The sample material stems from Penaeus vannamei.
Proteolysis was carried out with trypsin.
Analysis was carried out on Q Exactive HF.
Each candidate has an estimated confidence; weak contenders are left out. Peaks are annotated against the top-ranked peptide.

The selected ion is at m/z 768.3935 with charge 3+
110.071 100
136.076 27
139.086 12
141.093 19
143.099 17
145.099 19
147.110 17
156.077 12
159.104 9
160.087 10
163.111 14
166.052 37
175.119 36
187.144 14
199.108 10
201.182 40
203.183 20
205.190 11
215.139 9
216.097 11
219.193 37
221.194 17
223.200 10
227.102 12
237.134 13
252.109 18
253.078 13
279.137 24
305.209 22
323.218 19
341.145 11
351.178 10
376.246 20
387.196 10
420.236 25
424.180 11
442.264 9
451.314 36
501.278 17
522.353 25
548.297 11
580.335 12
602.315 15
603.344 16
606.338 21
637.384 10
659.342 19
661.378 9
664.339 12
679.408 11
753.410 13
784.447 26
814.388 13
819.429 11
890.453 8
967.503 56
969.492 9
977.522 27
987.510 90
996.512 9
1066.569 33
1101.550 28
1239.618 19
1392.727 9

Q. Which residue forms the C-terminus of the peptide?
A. Arginine (R).

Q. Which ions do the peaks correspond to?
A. imm. H 110.071 | b6 967.503 | y1 175.119 | b7 1066.569 | b3 606.338 | b1 376.246 | b9 2+ 659.342 | y5 603.344 | b8 2+ 602.315 | b4 753.410 | internal VHN 351.178 | y9-NH3 969.492

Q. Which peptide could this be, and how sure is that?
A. [+304.2054]-ATEFVDVHNPATNEVVTR
Conf.: 90%
Alternatives: n/a

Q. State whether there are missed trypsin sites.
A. There are none.

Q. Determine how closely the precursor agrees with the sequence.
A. Theory gives m/z 768.4026; the error is then -11.9 ppm.

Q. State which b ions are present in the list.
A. b1, b3, b4, b6, b7, b8 and b9.

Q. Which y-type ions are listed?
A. y1 and y5.